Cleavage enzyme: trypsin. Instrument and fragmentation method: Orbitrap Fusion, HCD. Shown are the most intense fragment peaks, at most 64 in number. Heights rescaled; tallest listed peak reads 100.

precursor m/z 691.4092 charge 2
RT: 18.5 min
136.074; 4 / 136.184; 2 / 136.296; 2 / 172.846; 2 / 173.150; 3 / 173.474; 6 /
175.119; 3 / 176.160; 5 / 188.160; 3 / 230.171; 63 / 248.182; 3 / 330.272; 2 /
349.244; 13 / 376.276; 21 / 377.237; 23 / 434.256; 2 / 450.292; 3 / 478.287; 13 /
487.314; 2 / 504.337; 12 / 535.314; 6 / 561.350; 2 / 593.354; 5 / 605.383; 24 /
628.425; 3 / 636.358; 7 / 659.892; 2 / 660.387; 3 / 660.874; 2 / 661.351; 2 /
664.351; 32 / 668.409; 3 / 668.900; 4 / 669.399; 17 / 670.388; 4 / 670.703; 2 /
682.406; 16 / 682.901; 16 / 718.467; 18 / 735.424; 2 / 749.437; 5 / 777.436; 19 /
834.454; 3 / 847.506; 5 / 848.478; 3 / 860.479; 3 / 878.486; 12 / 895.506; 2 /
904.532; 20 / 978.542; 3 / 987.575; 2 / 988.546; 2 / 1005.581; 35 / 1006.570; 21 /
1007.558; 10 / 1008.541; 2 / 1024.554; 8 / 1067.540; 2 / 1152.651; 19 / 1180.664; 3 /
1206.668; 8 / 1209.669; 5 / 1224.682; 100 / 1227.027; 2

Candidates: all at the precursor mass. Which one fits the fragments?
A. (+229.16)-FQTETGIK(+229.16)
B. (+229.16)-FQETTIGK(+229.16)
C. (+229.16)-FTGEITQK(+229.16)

C fits best. Matched b and y ions by option: 3 for A, 3 for B and 13 for C.

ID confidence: very strong, 99%
Fragment assignments: 230.17 (tag ion), 349.24 (a(1)), 376.28 (y(1)), 377.24 (b(1)), 450.29 (a(2)), 478.29 (b(2)), 504.34 (y(2)), 535.31 (b(3)), 605.38 (y(3)), 636.36 (a(4)), 664.35 (b(4)), 682.41 (prec-H2O++), 682.90 (prec-NH3++), 718.47 (y(4)), 749.44 (a(5)), 777.44 (b(5)), 847.51 (y(5)), 860.48 (b(6)-H2O), 878.49 (b(6)), 904.53 (y(6)), 987.58 (y(7)-H2O), 1005.58 (y(7))